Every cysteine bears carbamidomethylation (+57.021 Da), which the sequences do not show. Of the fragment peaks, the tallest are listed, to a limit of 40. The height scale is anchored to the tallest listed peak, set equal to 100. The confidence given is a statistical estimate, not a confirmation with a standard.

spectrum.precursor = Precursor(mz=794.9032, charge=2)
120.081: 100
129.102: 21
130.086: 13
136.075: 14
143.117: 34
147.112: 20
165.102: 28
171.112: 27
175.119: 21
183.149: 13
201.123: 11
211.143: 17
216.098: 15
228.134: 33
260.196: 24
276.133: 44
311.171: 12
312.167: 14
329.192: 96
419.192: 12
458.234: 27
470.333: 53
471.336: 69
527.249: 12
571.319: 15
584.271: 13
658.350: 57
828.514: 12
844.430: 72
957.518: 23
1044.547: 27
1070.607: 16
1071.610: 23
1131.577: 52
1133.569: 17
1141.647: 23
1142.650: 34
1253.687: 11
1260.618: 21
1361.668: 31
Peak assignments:
* 175.119 = y(1)
* 201.123 = int. SL
* 216.098 = int. NT
* 228.134 = b(2)
* 311.171 = b(3)-H2O
* 312.167 = y(3)-NH3
* 329.192 = y(3)
* 458.234 = y(4)
* 527.249 = b(5)-H2O
* 571.319 = y(5)
* 658.350 = y(6)
* 844.430 = y(7)
* 957.518 = y(8)
* 1044.547 = y(9)
* 1260.618 = b(11)
* 1361.668 = y(12)
First choice: INTESSLWSLEPGR
Certainty: very high
Mods: none
Chemical formula: C69H109N19O24
Monoisotopic mass: 1587.7893 Da
Mass error: +1.6 ppm
Explained intensity: 41%
Backbone bonds with an ion: 9 of 13
Protein match: NudC domain-containing protein 3 (Nudcd3, Q8R1N4)
Protein positions: 248-261
Observed mass: 1587.792 Da

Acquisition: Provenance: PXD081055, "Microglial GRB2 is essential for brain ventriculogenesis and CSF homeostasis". Sample source (organism): Mus musculus. Sample details: material: whole brain; genotype: wild type (Grb2 fl/fl control). The protein sample was treated with trypsin for digestion. The instrument in this experiment was Q Exactive Plus; ions were fragmented by HCD.